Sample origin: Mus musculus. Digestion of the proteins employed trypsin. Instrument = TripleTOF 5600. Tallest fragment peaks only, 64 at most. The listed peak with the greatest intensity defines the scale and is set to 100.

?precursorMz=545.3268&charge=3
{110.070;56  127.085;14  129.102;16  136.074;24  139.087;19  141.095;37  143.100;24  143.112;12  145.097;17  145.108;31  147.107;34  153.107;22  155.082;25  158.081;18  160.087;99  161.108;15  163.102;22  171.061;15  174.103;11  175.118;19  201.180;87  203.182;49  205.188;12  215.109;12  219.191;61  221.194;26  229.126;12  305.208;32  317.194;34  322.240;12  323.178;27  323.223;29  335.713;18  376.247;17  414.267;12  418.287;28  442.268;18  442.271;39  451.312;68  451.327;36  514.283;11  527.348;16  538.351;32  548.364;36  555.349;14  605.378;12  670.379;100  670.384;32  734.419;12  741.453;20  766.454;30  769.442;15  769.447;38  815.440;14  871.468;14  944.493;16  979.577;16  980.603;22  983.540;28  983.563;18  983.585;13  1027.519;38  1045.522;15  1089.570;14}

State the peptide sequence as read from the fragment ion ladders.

Precursor m/z = 545.3268, charge = 3+, neutral mass = 1632.959 Da.

y series, read from the C-terminus, beginning at water plus a proton (19.018):
y1 451.312: +432.294 = K(+304.21)
y2 538.351: +87.039 = S
y4 766.454: +228.103 = a gap consistent with D + L/I, or E + V, or M + P, or N + N
Whole peptide (MH+) minus the last y ion: 867.51 = a stretch of undetermined residues

From the N-terminus, the b series, with one proton (1.007) as its origin:
b1 442.271: +441.264 = H with the terminal +304.21
b2 555.349: +113.078 = L/I
b3 670.384: +115.035 = D
b4 769.447: +99.063 = V
b6 983.540: +214.093 = a gap consistent with D + V
MH+ - H2O - last b ion: 632.42 = a stretch of undetermined residues

b 769.447 plus y 766.454 differs from the neutral mass plus two protons by 99.07 = V
b 983.540 plus y 766.454 differs from the neutral mass plus two protons by 115.02 = D
b 983.540 plus y 538.351 differs from the neutral mass plus two protons by 113.08 = L/I

[iTRAQ8plex]-HLDVVDLSK[iTRAQ8plex] is the matched peptide, and its calculated mass is 1632.966 Da. Telling L from I takes more than these masses.

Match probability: 99%
Explained peaks: [(451.312, "y_1+"), (538.351, "y_2+"), (766.454, "y_4+"), (442.271, "b_1+"), (555.349, "b_2+"), (670.384, "b_3+"), (769.447, "b_4+"), (983.540, "b_6+"), (414.267, "a_1+"), (527.348, "a_2+"), (741.453, "a_4+"), (110.070, "imm(H)"), (305.208, "cleaved tag")]